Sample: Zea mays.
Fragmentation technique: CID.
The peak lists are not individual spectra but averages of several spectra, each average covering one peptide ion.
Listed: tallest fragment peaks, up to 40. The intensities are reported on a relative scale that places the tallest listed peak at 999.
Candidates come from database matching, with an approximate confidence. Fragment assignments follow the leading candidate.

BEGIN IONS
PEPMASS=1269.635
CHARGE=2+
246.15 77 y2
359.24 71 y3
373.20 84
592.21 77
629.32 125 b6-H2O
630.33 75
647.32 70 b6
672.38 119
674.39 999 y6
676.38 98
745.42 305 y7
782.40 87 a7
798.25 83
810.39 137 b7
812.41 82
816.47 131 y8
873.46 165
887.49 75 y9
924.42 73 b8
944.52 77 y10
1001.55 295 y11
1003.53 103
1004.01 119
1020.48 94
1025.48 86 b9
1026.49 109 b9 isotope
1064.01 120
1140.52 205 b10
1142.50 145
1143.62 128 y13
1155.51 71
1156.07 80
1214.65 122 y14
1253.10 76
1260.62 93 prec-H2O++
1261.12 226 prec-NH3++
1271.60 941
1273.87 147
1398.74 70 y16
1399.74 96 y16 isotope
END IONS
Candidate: DLLASFYNTDPSAAAGGAAAPAFLAR, high
Modified residues: none
Matched intensity: 58%